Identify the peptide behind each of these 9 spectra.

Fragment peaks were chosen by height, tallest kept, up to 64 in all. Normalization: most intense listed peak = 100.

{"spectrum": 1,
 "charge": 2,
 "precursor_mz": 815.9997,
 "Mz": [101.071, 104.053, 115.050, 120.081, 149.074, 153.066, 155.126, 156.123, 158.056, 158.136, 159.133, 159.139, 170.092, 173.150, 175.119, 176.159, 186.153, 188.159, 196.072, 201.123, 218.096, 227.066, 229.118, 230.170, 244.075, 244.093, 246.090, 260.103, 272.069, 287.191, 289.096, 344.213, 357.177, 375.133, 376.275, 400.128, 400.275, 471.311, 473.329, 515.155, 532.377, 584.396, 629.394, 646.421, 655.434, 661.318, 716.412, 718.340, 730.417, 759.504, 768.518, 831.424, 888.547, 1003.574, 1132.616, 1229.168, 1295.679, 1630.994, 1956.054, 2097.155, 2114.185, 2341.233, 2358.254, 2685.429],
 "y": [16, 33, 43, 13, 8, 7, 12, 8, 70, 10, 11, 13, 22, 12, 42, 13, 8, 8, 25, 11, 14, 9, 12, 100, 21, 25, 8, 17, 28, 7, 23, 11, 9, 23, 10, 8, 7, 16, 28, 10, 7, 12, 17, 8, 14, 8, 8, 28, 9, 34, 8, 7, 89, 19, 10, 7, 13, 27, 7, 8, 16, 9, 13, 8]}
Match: (+229.16)-GLALALFGGEPK(+229.16)
Posterior probability: 0.90
Precursor mass error: -0.7 ppm
From protein: DNA replication licensing factor MCM2 (MCM2, P49736)
Protein's organism: Homo sapiens
Measured neutral mass: 1629.985 Da
Assignments: immonium F at 120.081, cleaved tag at 230.170, b1 at 287.191, y1 at 376.275, b2 at 400.275, b3 at 471.311, y2 at 473.329, b4 at 584.396, b5 at 655.434, y5 at 716.412, b6 at 768.518, precursor at 1630.994

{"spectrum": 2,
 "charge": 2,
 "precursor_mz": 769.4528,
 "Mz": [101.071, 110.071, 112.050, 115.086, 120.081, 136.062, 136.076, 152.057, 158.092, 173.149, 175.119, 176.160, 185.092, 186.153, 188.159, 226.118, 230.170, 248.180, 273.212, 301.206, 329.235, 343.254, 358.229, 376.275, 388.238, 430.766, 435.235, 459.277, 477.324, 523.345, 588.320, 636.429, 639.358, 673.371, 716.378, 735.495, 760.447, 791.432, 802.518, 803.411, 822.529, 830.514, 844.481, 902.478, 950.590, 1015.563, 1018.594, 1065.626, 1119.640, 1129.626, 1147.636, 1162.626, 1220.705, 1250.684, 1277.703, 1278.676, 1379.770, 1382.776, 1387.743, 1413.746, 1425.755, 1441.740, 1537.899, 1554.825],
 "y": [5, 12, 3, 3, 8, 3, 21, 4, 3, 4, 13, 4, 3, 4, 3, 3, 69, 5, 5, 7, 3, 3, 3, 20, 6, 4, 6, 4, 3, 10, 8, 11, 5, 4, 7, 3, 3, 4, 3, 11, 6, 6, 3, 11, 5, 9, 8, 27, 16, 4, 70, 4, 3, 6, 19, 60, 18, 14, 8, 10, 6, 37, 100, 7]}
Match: (+229.16)-ASAEQSVLFK(+229.16)
Posterior probability: 0.99
Precursor mass error: -0.4 ppm
From protein: Beta/gamma crystallin domain-containing protein 1 (CRYBG1, Q9Y4K1)
Protein's organism: Homo sapiens
Measured neutral mass: 1536.891 Da
Assignments: immonium Q at 101.071, immonium F at 120.081, cleaved tag at 230.170, a1 at 273.212, b1 at 301.206, y1 at 376.275, b2 at 388.238, b3 at 459.277, y2 at 523.345, b4 at 588.320, y3 at 636.429, b5 at 716.378, y4 at 735.495, precursor-H2O^2 at 760.447, b6 at 803.411, y5 at 822.529, b7 at 902.478, y6 at 950.590, b8 at 1015.563, b9 at 1162.626, precursor at 1537.899

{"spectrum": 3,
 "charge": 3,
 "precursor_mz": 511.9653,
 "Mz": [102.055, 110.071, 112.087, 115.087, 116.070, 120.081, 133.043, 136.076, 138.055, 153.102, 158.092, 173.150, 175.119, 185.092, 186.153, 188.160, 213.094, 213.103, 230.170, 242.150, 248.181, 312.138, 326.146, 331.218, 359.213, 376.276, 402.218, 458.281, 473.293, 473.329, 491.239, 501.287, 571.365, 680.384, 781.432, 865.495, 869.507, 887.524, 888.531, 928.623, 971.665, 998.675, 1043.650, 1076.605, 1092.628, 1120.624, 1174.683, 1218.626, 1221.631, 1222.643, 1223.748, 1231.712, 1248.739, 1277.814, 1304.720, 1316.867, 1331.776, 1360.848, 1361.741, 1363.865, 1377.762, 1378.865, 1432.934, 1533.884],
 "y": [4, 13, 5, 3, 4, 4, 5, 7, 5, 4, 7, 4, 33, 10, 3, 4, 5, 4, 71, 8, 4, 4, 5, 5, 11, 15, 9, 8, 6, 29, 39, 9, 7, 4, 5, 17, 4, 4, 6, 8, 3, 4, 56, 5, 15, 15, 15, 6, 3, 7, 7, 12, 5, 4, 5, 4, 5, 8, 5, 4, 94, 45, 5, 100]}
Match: (+229.16)-EVLK(+229.16)DMGQR
Posterior probability: 0.99
Precursor mass error: -0.6 ppm
From protein: Mitochondrial import inner membrane translocase subunit Tim22 (TIMM22, Q9Y584)
Protein's organism: Homo sapiens
Measured neutral mass: 1532.874 Da
Assignments: immonium E at 102.055, immonium R-NH3 at 112.087, y1-NH3 at 158.092, y1 at 175.119, cleaved tag at 230.170, a1 at 331.218, b1 at 359.213, b2 at 458.281, y4 at 491.239, b3 at 571.365, b8^2 at 680.384, b4 at 928.623, b5 at 1043.650, y7 at 1076.605, b6 at 1174.683, b7 at 1231.712, precursor at 1533.884

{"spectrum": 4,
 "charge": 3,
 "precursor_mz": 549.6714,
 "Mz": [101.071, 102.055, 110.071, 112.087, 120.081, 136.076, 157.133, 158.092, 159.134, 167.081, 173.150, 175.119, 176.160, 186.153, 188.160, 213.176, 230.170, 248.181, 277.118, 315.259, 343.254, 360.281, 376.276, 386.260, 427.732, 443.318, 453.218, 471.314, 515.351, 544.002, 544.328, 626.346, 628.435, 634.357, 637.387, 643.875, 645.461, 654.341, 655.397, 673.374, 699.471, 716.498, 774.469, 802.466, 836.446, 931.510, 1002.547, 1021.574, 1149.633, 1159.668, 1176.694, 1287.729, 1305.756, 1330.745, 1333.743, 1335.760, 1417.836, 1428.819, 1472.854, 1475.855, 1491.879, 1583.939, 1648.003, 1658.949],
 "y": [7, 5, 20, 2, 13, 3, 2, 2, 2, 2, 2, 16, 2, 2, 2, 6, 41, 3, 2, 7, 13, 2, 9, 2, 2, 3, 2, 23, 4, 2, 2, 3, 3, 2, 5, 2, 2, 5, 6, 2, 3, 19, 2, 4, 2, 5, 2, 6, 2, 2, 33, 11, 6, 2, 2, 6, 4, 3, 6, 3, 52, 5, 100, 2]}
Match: (+229.16)-LQPSFEALK(+229.16)R
Posterior probability: 0.99
Precursor mass error: +0.2 ppm
From protein: Microtubule-actin cross-linking factor 1, isoforms 6/7 (MACF1, O94854)
Protein's organism: Homo sapiens
Measured neutral mass: 1645.992 Da
Assignments: immonium Q at 101.071, immonium E at 102.055, immonium R-NH3 at 112.087, immonium F at 120.081, y1-NH3 at 158.092, y1 at 175.119, cleaved tag at 230.170, a1 at 315.259, b1 at 343.254, a2 at 443.318, b2 at 471.314, y2-NH3 at 515.351, y3-NH3 at 628.435, b4-H2O at 637.387, y9-H2O^2 at 643.875, y3 at 645.461, b4 at 655.397, y4-NH3 at 699.471, y4 at 716.498, a5 at 774.469, b5 at 802.466, b6 at 931.510, b7 at 1002.547, y8-NH3 at 1159.668, y8 at 1176.694, y9-NH3 at 1287.729

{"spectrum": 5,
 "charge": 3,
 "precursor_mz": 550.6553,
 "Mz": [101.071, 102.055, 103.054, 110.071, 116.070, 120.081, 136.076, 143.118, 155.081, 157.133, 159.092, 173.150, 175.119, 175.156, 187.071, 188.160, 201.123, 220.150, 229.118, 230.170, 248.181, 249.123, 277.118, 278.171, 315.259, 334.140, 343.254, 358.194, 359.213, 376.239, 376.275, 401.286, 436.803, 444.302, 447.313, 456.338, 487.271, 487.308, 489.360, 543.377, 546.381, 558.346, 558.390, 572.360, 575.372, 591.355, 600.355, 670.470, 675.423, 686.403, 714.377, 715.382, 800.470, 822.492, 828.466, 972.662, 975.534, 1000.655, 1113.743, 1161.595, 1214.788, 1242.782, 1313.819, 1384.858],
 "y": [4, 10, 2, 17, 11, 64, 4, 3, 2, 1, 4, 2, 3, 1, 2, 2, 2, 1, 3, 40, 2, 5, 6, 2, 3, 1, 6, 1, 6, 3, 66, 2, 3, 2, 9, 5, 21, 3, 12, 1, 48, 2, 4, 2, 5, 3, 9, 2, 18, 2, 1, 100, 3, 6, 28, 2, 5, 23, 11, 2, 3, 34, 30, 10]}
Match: (+229.16)-EQIDIFEGIK(+229.16)
Posterior probability: 0.99
Precursor mass error: -0.1 ppm
From protein: Succinate--CoA ligase [GDP-forming] subunit beta, mitochondrial (SUCLG2, Q96I99)
Protein's organism: Homo sapiens
Measured neutral mass: 1648.944 Da
Assignments: immonium Q at 101.071, immonium E at 102.055, immonium F at 120.081, int(EG) at 187.071, int(ID-CO) at 201.123, int(ID) at 229.118, cleaved tag at 230.170, int(FE-CO) at 249.123, int(FE) at 277.118, int(FEG) at 334.140, b1 at 359.213, y1 at 376.275, b2 at 487.271, y2 at 489.360, y3 at 546.381, a3 at 572.360, b3 at 600.355, y4 at 675.423, b4 at 715.382, a5 at 800.470, y5 at 822.492, b5 at 828.466, b6 at 975.534, b8 at 1161.595

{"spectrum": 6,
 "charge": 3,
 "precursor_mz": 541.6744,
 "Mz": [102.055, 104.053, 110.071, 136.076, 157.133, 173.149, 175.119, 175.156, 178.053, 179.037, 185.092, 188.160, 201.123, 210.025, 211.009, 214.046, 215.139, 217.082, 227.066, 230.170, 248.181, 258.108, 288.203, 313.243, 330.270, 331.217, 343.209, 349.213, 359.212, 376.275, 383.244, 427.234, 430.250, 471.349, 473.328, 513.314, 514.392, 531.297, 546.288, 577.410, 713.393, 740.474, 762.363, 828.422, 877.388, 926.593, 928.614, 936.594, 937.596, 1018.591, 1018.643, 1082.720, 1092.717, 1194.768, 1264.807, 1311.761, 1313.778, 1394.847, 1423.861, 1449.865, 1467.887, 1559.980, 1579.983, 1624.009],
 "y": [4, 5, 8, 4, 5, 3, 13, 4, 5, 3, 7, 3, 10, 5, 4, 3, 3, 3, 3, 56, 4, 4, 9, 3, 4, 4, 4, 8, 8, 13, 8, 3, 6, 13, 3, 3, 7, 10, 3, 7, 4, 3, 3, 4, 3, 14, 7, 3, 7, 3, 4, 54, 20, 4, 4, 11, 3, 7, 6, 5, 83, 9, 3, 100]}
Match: (+229.16)-EATPYVK(+229.16)K(+229.16)
Posterior probability: 0.90
Precursor mass error: +0.1 ppm
From protein: Beta-1-syntrophin (SNTB1, Q13884)
Protein's organism: Homo sapiens
Measured neutral mass: 1622.001 Da
Assignments: immonium E at 102.055, immonium Y at 136.076, cleaved tag at 230.170, a1 at 331.217, b1 at 359.212, y1 at 376.275, b2 at 430.250, b3 at 531.297, y5 at 1092.717, y7 at 1264.807

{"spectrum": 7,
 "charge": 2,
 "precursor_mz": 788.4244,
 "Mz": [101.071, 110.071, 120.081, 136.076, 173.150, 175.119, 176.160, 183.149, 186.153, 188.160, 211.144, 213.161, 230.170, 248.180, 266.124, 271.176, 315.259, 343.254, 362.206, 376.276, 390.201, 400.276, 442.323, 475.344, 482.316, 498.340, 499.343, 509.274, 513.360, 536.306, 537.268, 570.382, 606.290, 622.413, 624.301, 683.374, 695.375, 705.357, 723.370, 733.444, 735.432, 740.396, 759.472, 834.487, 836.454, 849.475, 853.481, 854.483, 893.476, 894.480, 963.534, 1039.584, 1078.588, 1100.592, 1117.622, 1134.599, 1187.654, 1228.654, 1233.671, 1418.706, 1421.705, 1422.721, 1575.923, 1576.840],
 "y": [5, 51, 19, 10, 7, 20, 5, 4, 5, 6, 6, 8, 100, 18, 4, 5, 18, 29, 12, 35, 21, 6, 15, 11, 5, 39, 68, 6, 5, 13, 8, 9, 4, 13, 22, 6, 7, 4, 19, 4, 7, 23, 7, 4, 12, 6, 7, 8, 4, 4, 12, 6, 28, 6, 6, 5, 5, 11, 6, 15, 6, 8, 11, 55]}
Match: (+229.16)-C(+57.02)FSVLGFC(+57.02)K(+229.16)
Posterior probability: 0.99
Precursor mass error: -0.8 ppm
From protein: X-ray repair cross-complementing protein 5 (XRCC5, P13010)
Protein's organism: Homo sapiens
Measured neutral mass: 1574.834 Da
Assignments: immonium F at 120.081, cleaved tag at 230.170, a1 at 362.206, y1 at 376.276, b1 at 390.201, a2 at 509.274, y2 at 536.306, b2 at 537.268, b3-H2O at 606.290, b3 at 624.301, y3 at 683.374, a4 at 695.375, b4-H2O at 705.357, b4 at 723.370, y4 at 740.396, b5 at 836.454, y5 at 853.481, b6 at 893.476, b6 M+1 at 894.480, y7 at 1039.584

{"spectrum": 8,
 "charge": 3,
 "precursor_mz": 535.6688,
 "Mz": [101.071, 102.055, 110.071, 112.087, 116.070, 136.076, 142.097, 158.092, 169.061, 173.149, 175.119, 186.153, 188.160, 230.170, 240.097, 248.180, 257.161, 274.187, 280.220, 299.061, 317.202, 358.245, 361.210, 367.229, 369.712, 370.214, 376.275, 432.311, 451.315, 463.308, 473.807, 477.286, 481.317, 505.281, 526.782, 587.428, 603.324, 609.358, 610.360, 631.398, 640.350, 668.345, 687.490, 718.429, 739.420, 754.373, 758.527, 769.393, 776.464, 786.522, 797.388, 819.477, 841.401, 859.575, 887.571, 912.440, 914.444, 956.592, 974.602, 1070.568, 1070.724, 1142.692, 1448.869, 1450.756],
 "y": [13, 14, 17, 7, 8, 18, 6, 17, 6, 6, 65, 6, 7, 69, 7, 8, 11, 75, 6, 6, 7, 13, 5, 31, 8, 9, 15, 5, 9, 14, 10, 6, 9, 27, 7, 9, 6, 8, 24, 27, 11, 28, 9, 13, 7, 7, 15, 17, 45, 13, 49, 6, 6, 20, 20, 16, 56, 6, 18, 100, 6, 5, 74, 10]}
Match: (+229.16)-K(+229.16)QATSPASK(+229.16)
Posterior probability: 0.99
Precursor mass error: -1.3 ppm
From protein: Nucleolar transcription factor 1 (UBTF, P17480)
Protein's organism: Homo sapiens
Measured neutral mass: 1603.985 Da
Assignments: immonium Q at 101.071, cleaved tag at 230.170, b2^2 at 358.245, y1 at 376.275, y2 at 463.308, b1 at 587.428, y4 at 631.398, a2 at 687.490, y5 at 718.429, a3 at 758.527, b3 at 786.522, y6 at 819.477, a4 at 859.575, b4 at 887.571, b5-H2O at 956.592, b5 at 974.602, b7 at 1142.692

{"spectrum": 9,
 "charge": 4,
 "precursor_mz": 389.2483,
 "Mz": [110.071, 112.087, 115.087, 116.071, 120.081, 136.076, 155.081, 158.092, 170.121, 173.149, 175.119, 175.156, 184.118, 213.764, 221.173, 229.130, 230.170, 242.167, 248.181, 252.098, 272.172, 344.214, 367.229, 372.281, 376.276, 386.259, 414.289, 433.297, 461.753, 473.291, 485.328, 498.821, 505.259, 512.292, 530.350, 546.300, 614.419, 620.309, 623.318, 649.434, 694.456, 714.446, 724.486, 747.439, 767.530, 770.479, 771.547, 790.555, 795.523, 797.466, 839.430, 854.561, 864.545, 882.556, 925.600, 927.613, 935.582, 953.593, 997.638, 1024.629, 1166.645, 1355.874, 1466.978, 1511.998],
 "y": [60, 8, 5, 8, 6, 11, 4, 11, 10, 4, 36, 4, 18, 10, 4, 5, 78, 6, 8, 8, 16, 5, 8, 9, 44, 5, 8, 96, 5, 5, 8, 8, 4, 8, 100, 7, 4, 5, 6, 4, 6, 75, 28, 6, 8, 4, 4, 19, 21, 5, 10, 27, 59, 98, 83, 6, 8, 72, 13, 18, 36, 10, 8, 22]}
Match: (+229.16)-HK(+229.16)ASAAPGK(+229.16)
Posterior probability: 0.99
Precursor mass error: -1.1 ppm
From protein: ATP-binding cassette sub-family C member 3 (ABCC3, O15438)
Protein's organism: Homo sapiens
Measured neutral mass: 1552.964 Da
Assignments: immonium H at 110.071, int(PG) at 155.081, b1^2 at 184.118, cleaved tag at 230.170, b2^3 at 242.167, b1 at 367.229, y1 at 376.276, y2 at 433.297, y3 at 530.350, b2 at 724.486, a3 at 767.530, b3 at 795.523, a4 at 854.561, b4-H2O at 864.545, b4 at 882.556, a5 at 925.600, b5-H2O at 935.582, b5 at 953.593, b6 at 1024.629

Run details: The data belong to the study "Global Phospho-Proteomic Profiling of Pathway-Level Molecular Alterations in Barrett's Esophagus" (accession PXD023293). Sampled organism(s): Homo sapiens. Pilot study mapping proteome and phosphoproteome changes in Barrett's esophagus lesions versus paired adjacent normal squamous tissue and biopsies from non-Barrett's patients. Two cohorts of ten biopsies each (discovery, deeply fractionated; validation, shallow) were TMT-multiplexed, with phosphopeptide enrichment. Protease used: trypsin. The instrument in this experiment was Q Exactive HF-X. Fragment peaks have been charge-reduced to 1+ wherever their charge could be determined.